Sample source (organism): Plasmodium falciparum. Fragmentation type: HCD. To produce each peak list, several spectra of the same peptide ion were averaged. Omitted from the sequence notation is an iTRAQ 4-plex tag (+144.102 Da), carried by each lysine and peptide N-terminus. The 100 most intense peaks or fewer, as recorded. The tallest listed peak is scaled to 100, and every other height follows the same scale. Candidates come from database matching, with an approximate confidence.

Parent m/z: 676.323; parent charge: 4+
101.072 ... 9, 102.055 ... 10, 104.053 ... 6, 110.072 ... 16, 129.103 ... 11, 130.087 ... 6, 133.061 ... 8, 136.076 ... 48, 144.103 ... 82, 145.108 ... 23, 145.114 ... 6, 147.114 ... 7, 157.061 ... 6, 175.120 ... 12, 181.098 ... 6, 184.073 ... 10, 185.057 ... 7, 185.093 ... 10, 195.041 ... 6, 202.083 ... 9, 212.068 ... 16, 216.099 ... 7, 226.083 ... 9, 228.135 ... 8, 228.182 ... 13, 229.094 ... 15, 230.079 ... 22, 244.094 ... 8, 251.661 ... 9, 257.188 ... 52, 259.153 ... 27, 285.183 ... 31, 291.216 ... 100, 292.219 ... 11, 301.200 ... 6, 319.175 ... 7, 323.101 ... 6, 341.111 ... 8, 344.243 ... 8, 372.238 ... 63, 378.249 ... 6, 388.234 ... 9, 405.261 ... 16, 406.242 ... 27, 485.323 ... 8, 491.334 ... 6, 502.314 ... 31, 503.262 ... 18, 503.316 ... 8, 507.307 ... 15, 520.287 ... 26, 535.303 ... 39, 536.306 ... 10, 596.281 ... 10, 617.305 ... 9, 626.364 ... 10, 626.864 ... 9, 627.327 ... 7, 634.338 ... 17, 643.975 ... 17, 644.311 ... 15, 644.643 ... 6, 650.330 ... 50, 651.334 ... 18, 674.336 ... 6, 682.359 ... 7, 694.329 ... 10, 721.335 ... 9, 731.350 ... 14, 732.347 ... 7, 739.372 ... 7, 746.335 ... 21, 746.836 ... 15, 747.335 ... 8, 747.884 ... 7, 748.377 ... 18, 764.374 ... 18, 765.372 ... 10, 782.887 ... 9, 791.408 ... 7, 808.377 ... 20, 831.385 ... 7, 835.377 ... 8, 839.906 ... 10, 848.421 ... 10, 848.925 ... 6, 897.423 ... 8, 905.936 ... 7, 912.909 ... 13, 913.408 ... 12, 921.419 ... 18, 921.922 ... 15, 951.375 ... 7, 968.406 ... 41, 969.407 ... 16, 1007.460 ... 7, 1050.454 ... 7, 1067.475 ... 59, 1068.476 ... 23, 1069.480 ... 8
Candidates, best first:
1. NLYDNQDNSMKDDINNNDK (99%)
Modified residues: only the fixed ones
Backbone bonds with an ion: 16 of 18
Order not shown by the fragments: K11-D13
Annotated peaks: 291.216: y1, 406.242: y2, 520.287: y3, 634.338: y4, 748.377: y5, 682.359: y9^2+, 747.884: y10^2+, 791.408: y11^2+, 848.421: y12^2+, 905.936: y13^2+, 259.153: b1, 372.238: b2, 535.303: b3, 650.330: b4, 764.374: b5, 1007.460: b7, 921.419: b13^2+, 388.234: y2-H2O, 503.262: y3-NH3, 617.305: y4-NH3, 731.350: y5-NH3, 739.372: y10-NH3^2+, 782.887: y11-NH3^2+, 839.906: y12-NH3^2+, 897.423: y13-NH3^2+, 912.909: b13-NH3^2+, 344.243: a2, 507.307: a3, 184.073: NS-H2O internal, 202.083: NS internal, 216.099: QD-CO internal, 228.135: IN internal, 229.094: NN internal, 230.079: DN internal, 244.094: QD internal, 101.072: imm(Q), 104.053: imm(M), 136.076: imm(Y), 145.108: whole tag, 292.219: y1 iso1, 536.306: b3 iso1, 651.334: b4 iso1, 732.347: y5-NH3 iso1, 765.372: b5 iso1, 848.925: y12^2+ iso1, 913.408: b13-NH3^2+ iso1, 921.922: b13^2+ iso1